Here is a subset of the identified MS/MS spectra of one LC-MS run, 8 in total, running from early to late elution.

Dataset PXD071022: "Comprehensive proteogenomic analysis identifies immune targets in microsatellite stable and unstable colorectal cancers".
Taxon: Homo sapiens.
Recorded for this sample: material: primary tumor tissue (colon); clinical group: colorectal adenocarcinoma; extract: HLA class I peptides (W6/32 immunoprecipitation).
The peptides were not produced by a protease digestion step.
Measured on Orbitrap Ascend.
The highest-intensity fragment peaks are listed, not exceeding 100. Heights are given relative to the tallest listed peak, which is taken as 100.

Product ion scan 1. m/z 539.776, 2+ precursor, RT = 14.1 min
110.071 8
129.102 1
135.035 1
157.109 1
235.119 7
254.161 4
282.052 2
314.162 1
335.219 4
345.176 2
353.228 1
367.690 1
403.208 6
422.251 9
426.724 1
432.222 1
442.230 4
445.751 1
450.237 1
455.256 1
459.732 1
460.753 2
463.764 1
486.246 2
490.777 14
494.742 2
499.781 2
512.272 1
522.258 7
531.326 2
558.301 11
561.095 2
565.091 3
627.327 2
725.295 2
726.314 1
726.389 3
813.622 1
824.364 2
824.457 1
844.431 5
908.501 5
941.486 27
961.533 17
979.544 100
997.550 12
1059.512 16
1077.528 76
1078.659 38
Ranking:
- HPPAHPPPSAA (very high)
Modified residues: none
Matched intensity: 17%
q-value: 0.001
Protein: Coiled-coil-helix-coiled-coil-helix domain-containing protein 10, mitochondrial (CHCHD10, Q8WYQ3)
Residues: 22-32
Annotation:
110.071: immonium H
235.119: b2
314.162: b3-H2O
345.176: y4
367.690: b7 2+
403.208: b4
442.230: y5
459.732: b9 2+
486.246: b10-H2O 2+
522.258: b5-H2O
844.431: y9
941.486: y10

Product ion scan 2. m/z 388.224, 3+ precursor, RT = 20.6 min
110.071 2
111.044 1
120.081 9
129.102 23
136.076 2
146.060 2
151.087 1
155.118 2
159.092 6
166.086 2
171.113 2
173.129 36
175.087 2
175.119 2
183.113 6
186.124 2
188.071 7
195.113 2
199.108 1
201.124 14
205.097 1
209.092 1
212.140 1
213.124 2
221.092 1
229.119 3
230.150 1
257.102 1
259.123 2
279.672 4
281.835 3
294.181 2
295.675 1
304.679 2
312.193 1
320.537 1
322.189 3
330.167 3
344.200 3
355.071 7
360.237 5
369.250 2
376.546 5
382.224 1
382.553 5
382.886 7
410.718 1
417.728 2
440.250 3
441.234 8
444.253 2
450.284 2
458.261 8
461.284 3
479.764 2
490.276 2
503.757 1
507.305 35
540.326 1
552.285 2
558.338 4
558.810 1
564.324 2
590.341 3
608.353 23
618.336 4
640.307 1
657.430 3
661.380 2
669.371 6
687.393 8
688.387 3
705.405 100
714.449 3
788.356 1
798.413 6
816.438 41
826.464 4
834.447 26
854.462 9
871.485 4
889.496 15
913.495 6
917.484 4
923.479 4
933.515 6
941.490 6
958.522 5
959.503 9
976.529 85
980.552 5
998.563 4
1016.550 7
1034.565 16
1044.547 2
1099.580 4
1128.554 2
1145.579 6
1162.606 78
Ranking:
- KTVEPTGKRF (very high)
Modified residues: none
Matched intensity: 50%
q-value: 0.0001
Protein: RNA-binding protein RO60 (RO60, P10155)
Residues: 362-371
Annotation:
120.081: immonium F
166.086: y1
171.113: PT-CO internal
173.129: TV-CO internal
183.113: TV-H2O internal
186.124: GK internal
199.108: PT internal
201.124: TV internal
212.140: b2-H2O
213.124: b2-NH3
229.119: VE internal
230.150: b2
295.675: y5-H2O 2+
304.679: y5 2+
312.193: b3-NH3
322.189: y2
330.167: TVE internal
344.200: y6-H2O 2+
382.224: parent-H2O 3+
382.553: parent-NH3 3+
417.728: y7 2+
440.250: b4-H2O
441.234: b4-NH3
450.284: y3
458.261: b4
490.276: y4-NH3
507.305: y4
540.326: PTGKR internal
590.341: y5-H2O
608.353: y5
687.393: y6-H2O
705.405: y6
816.438: y7-H2O
834.447: y7
933.515: y8
980.552: b9-NH3
1016.550: y9-H2O
1034.565: y9

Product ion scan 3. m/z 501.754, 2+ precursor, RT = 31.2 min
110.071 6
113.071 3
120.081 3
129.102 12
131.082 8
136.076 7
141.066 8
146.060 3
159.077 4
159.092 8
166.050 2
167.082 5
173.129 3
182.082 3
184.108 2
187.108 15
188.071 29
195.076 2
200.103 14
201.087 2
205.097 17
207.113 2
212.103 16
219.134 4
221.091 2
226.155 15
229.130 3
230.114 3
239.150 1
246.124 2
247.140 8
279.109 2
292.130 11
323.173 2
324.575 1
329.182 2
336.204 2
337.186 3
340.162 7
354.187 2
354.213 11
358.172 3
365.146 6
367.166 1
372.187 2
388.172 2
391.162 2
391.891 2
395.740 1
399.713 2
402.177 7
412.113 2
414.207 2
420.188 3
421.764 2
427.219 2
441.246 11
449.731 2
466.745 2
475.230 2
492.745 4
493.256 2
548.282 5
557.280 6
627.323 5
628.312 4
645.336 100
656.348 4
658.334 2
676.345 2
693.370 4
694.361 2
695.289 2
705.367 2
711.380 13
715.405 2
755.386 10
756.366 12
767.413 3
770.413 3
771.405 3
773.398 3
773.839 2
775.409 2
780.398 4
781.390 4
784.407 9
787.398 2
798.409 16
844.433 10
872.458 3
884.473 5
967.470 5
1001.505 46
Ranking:
- GTAQPKQSW (very high)
Modified residues: none
Matched intensity: 58%
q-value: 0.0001
Protein: Zinc fingers and homeoboxes protein 1 (ZHX1, Q9UKY1)
Residues: 553-561
Annotation:
131.082: a2
141.066: b2-H2O
159.077: b2
159.092: immonium W
200.103: AQ internal
205.097: y1
212.103: b3-H2O
226.155: PK internal
230.114: b3
292.130: y2
323.173: y5 2+
340.162: b4-H2O
354.213: QPK internal
358.172: b4
399.713: b8 2+
402.177: y3-H2O
414.207: y7-NH3 2+
420.188: y3
441.246: PKQS internal
492.745: parent-H2O 2+
548.282: y4
627.323: y5-H2O
628.312: y5-NH3
645.336: y5
693.370: b7-H2O
694.361: b7-NH3
711.380: b7
755.386: y6-H2O
756.366: y6-NH3
770.413: a8
773.398: y6
780.398: b8-H2O
781.390: b8-NH3
798.409: b8
844.433: y7

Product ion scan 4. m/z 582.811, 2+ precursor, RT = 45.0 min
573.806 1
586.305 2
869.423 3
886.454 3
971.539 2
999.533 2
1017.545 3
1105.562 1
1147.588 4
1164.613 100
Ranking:
- RSARDTAQIF (high)
Modified residues: none
Matched intensity: 94%
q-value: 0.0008
Protein: HLA class I histocompatibility antigen, alpha chain E (HLA-E, P13747)
Residues: 86-95
Annotation:
573.806: parent-H2O 2+
586.305: b5
869.423: b8-NH3
886.454: b8
971.539: a9
999.533: b9
1164.613: parent

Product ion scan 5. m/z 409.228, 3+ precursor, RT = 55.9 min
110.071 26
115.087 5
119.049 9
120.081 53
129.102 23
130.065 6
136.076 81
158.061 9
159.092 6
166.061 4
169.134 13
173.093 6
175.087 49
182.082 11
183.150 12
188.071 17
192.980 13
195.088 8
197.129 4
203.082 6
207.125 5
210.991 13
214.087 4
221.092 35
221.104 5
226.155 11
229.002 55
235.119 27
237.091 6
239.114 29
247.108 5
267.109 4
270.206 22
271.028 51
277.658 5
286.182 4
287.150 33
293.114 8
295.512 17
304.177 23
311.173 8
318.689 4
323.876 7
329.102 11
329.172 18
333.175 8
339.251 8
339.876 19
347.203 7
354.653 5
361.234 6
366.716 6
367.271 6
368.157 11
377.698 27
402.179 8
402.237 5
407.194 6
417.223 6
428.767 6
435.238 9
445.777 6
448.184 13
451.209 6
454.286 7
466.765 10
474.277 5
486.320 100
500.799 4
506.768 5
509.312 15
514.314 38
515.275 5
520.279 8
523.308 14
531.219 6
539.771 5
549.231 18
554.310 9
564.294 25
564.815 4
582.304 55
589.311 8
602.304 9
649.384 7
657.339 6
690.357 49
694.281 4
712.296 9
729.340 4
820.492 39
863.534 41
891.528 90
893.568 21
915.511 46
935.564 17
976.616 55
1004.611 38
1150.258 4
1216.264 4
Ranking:
- PVNPKTDRLW (high)
Modified residues: none
Matched intensity: 9%
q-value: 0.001
Protein: ATP-dependent RNA helicase DDX1 (DDX1, Q92499)
Residues: 447-456
Annotation:
159.092: immonium W
169.134: a2
197.129: b2
311.173: b3
474.277: y3
506.768: y8-NH3 2+
515.275: y8 2+
564.815: y9 2+
589.311: y4
690.357: y5
915.511: y7
Further peaks fit a co-eluting peptide: FRPLYTHEY [z=3] - y1 182.082, b2 304.177, y3 448.184, b4 514.314, y4 549.231, y5 712.296

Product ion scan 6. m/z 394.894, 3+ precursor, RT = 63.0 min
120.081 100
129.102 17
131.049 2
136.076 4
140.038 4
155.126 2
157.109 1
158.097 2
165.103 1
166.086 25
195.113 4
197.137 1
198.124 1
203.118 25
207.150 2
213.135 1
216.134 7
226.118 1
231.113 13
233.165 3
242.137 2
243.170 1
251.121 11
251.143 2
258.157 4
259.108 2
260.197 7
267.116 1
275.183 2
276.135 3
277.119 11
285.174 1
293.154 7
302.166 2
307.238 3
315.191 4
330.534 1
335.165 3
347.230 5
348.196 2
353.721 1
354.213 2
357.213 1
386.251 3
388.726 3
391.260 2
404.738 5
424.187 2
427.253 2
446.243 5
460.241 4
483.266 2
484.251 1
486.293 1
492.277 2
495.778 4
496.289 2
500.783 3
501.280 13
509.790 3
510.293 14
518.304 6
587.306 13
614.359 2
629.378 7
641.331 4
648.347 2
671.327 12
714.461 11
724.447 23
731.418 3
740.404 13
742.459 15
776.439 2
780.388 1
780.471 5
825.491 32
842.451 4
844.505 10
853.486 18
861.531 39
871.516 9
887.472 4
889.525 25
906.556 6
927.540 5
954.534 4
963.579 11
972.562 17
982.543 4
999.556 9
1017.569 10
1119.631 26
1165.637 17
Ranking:
- RTKDKLFQF (very high)
Modified residues: none
Matched intensity: 42%
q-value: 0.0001
Protein: Transcriptional and immune response regulator (TCIM, Q9NR00)
Residues: 87-95
Annotation:
120.081: immonium F
166.086: y1
242.137: b4-H2O 2+
251.143: b4 2+
258.157: b2
276.135: y2-H2O
277.119: y2-NH3
315.191: b5 2+
357.213: DKL internal
386.251: b3
424.187: y3-NH3
483.266: b4-H2O
484.251: b4-NH3
500.783: b8-NH3 2+
501.280: b4
629.378: b5
714.461: a6
724.447: b6-H2O
742.459: b6
780.388: y6-NH3
861.531: a7
871.516: b7-H2O
889.525: b7

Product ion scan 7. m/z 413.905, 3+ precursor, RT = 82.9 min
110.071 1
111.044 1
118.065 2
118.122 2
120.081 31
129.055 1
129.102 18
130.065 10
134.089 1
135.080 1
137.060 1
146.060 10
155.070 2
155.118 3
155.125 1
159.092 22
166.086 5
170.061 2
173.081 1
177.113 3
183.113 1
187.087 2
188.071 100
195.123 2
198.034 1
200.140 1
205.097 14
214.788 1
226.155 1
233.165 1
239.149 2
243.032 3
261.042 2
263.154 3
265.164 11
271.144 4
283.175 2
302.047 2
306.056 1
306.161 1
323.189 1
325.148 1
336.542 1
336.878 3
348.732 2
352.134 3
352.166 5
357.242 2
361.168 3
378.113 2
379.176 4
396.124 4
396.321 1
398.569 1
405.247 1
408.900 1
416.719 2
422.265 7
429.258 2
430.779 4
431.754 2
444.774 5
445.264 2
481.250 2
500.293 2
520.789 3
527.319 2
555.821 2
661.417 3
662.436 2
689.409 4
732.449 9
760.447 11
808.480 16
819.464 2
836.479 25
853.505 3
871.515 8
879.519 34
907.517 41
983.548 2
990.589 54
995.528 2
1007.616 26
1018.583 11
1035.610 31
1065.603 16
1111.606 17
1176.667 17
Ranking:
- KAGSKRLFFW (very high)
Modified residues: none
Matched intensity: 27%
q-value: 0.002
Protein: Proteasomal ubiquitin receptor ADRM1 (ADRM1, Q16186)
Residues: 99-108
Annotation:
120.081: b3-H2O 2+
159.092: immonium W
183.113: b2-NH3
187.087: y1-H2O
200.140: b2
205.097: y1
239.149: b3-H2O
352.166: y2
429.258: GSKR internal
444.774: b8 2+
520.789: y8 2+
871.515: b8-NH3
983.548: y7
1007.616: a9
1018.583: b9-NH3
1035.610: b9
1111.606: y9

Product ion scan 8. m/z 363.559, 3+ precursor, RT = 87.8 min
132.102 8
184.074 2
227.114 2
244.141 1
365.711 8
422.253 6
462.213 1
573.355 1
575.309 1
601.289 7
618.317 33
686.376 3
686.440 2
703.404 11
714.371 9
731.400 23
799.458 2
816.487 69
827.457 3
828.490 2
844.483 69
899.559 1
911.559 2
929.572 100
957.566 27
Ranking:
- SRSMRLLLL (very high)
Modified residues: none
Matched intensity: 92%
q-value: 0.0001
Protein: Regenerating islet-derived protein 4 (REG4, Q9BYZ8)
Residues: 3-11
Annotation:
132.102: y1
227.114: b2-NH3
244.141: b2
462.213: b4
601.289: b5-NH3
618.317: b5
703.404: a6
714.371: b6-NH3
731.400: b6
816.487: a7
827.457: b7-NH3
844.483: b7
929.572: a8
957.566: b8